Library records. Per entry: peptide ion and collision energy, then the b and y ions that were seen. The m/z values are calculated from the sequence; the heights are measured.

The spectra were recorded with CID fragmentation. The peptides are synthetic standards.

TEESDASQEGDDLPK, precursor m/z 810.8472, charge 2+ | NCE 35
231.098	20	b2
244.166	150	y2
357.250	130	y3
360.140	100	b3
447.172	60	b4
472.277	130	y4
562.199	170	b5
587.304	100	y5
587.765	40	y11(2+)
631.281	20	y12(2+)
633.236	220	b6
644.325	559	y6
695.802	420	y13(2+)
720.268	120	b7
760.323	30	y14(2+)
773.368	569	y7
848.327	140	b8
901.426	330	y8
977.369	240	b9
988.458	999	y9
1034.391	60	b10
1059.495	460	y10
1149.418	120	b11
1174.522	280	y11
1261.554	410	y12
1264.445	210	b12
1377.529	569	b13
1390.597	230	y13
1474.582	30	b14

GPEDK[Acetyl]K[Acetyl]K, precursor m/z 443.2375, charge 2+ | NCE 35
147.113	120	y1
155.081	270	b2
284.124	230	b3
285.132	30	b5(2+)
301.679	10	y4(2+)
317.218	280	y2
366.200	40	y5(2+)
370.185	30	b6(2+)
399.151	210	b4
414.727	779	y6(2+)
487.324	430	y3
569.257	120	b5
602.351	999	y4
731.393	709	y5
739.362	240	b6

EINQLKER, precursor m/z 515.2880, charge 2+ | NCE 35
175.119	628	y1
243.134	171	b2
273.174	57	y4(2+)
304.162	457	y2
337.203	57	y5(2+)
357.177	114	b3
363.711	86	b6(2+)
394.225	714	y6(2+)
428.232	143	b7(2+)
432.257	457	y3
450.767	628	y7(2+)
485.235	999	b4
545.341	542	y4
598.320	285	b5
673.399	400	y5
726.414	57	b6
787.442	542	y6
855.457	542	b7
900.526	114	y7

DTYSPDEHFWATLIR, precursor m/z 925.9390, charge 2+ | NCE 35
288.203	40	y2
380.145	20	b3
401.287	50	y3
453.763	20	y7(2+)
467.177	90	b4
473.183	20	b8(2+)
502.335	180	y4
522.293	60	y8(2+)
564.230	40	b5
573.372	320	y5
586.814	70	y9(2+)
639.757	20	b10(2+)
644.328	110	y10(2+)
675.275	20	b11(2+)
679.257	40	b6
692.854	999	y11(2+)
725.799	50	b12(2+)
736.370	639	y12(2+)
759.451	629	y6
782.341	40	b13(2+)
808.300	90	b7
817.902	340	y13(2+)
838.883	150	b14(2+)
868.426	450	y14(2+)
906.520	539	y7
945.358	120	b8
1043.578	370	y8
1092.427	210	b9
1172.621	230	y9
1278.506	170	b10
1287.648	90	y10
1349.543	130	b11
1384.701	569	y11
1450.591	10	b12
1471.733	150	y12
1563.675	20	b13
1676.759	50	b14

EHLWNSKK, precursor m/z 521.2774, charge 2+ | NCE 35
267.109	307	b2
275.208	230	y2
331.685	154	y5(2+)
362.240	461	y3
380.193	77	b3
384.177	307	b6(2+)
448.225	461	b7(2+)
456.756	768	y7(2+)
476.283	999	y4
566.272	307	b4
662.362	615	y5
680.315	154	b5
767.347	154	b6
775.446	692	y6
895.442	461	b7
912.505	154	y7

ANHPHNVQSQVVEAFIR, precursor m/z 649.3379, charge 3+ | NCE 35
288.203	40	y2
323.146	50	b3
336.154	30	b6(2+)
367.713	30	y6(2+)
385.688	100	b7(2+)
417.248	20	y7(2+)
420.199	10	b4
435.271	130	y3
449.718	270	b8(2+)
481.277	20	y8(2+)
493.234	100	b9(2+)
506.309	220	y4
524.793	40	y9(2+)
557.258	529	b5
588.822	80	y10(2+)
606.797	819	b11(2+)
635.351	509	y5
638.356	330	y11(2+)
656.331	110	b12(2+)
671.301	50	b6
695.378	20	y12(2+)
720.853	240	b13(2+)
734.420	999	y6
756.371	190	b14(2+)
763.907	30	y13(2+)
770.369	150	b7
812.434	230	y14(2+)
829.905	70	b15(2+)
833.488	420	y7
880.963	60	y15(2+)
886.447	110	b16(2+)
898.428	110	b8
961.547	70	y8
985.460	40	b9
1048.579	160	y9
1113.518	30	b10
1176.637	30	y10
1212.587	10	b11

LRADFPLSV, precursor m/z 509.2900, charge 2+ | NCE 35
205.118	280	y2
350.692	60	b6(2+)
407.235	80	b7(2+)
415.255	220	y4
450.751	999	b8(2+)
456.257	30	b4
562.324	20	y5
603.325	260	b5
700.378	10	b6
748.388	10	y7
813.462	629	b7
900.494	110	b8

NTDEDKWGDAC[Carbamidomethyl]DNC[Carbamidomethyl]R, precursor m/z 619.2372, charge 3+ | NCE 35
216.098	90	b2
331.125	20	b3
335.150	30	y2
362.629	140	y5(2+)
398.147	90	y6(2+)
445.188	20	b7(2+)
449.193	140	y3
455.661	50	y7(2+)
460.167	40	b4
473.699	20	b8(2+)
484.171	80	y8(2+)
531.212	70	b9(2+)
564.219	280	y4
566.731	150	b10(2+)
575.194	200	b5
577.211	190	y9(2+)
641.259	90	y10(2+)
646.746	60	b11(2+)
698.772	150	y11(2+)
703.289	40	b6
704.260	60	b12(2+)
724.250	320	y5
761.281	30	b13(2+)
763.293	380	y12(2+)
795.287	130	y6
820.807	999	y13(2+)
841.296	40	b14(2+)
871.331	70	y14(2+)
889.369	30	b7
910.314	30	y7
946.390	40	b8
967.336	70	y8
1061.417	30	b9
1132.454	30	b10

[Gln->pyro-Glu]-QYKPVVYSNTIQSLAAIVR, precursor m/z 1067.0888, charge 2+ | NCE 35
387.271	40	y3
403.198	30	b3
458.309	90	y4
485.806	10	y9(2+)
500.250	30	b4
529.346	100	y5
536.330	10	y10(2+)
582.290	60	b10(2+)
593.351	20	y11(2+)
599.319	150	b5
636.867	20	y12(2+)
638.832	30	b11(2+)
642.430	60	y6
698.387	200	b6
702.862	20	b12(2+)
718.399	80	y13(2+)
729.462	200	y7
746.378	20	b13(2+)
802.920	20	b14(2+)
817.467	20	y15(2+)
838.438	90	b15(2+)
857.520	310	y8
861.451	160	b7
865.994	110	y16(2+)
873.957	40	b16(2+)
930.041	150	y17(2+)
930.499	120	b17(2+)
948.483	50	b8
970.604	200	y9
980.033	40	b18(2+)
1011.573	120	y18(2+)
1071.652	90	y10
1163.573	50	b10
1185.695	180	y11
1272.727	669	y12
1276.657	60	b11
1404.716	40	b12
1435.790	999	y13
1491.748	20	b13
1534.859	400	y14
1604.832	20	b14
1633.927	30	y15
1675.869	20	b15
1730.980	320	y16
1859.990	20	b17
1959.059	50	b18

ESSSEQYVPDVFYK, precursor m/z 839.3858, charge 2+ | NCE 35
304.114	50	b3
310.176	30	y2
391.146	10	b4
434.234	70	y7(2+)
457.245	110	y3
520.189	30	b5
556.313	20	y4
579.795	20	y9(2+)
644.316	20	y10(2+)
648.247	60	b6
671.340	30	y5
687.832	50	y11(2+)
731.348	230	y12(2+)
768.393	999	y6
774.864	40	y13(2+)
811.310	290	b7
867.461	260	y7
910.379	240	b8
1030.524	170	y8
1122.459	20	b10
1158.583	110	y9
1221.527	110	b11
1287.626	30	y10
1368.595	30	b12
1374.658	20	y11
1461.690	20	y12
1531.659	40	b13

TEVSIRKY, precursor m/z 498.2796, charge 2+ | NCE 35
182.081	60	y1
231.098	789	b2
310.176	110	y2
330.166	120	b3
333.700	40	y5(2+)
383.235	799	y6(2+)
407.743	290	b7(2+)
417.198	150	b4
447.756	140	y7(2+)
466.277	140	y3
579.361	160	y4
666.393	889	y5
686.383	100	b6
765.462	999	y6
814.478	90	b7

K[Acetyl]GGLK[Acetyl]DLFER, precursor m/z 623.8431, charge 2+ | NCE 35
175.119	10	y1
228.134	140	b2
285.156	400	b3
304.162	230	y2
398.240	300	b4
398.732	50	b7(2+)
425.227	20	y6(2+)
451.230	609	y3
481.769	10	y7(2+)
510.280	30	y8(2+)
538.790	20	y9(2+)
564.314	460	y4
568.345	430	b5
679.341	979	y5
683.372	280	b6
796.456	190	b7
849.446	999	y6
943.525	160	b8
962.531	180	y7
1019.552	629	y8
1072.567	180	b9
1076.573	320	y9

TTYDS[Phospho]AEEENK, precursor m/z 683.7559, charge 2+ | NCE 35
203.103	90	b2
261.156	170	y2
366.166	100	b3
390.198	150	y3
443.663	20	y7(2+)
481.193	140	b4
501.177	100	y8(2+)
519.241	420	y4
582.708	999	y9(2+)
633.232	130	y10(2+)
648.284	370	y5
719.228	150	b6
848.271	90	b7
886.319	300	y7
977.314	70	b8
1001.346	290	y8
1106.356	70	b9
1164.409	509	y9
1220.399	50	b10
1265.457	10	y10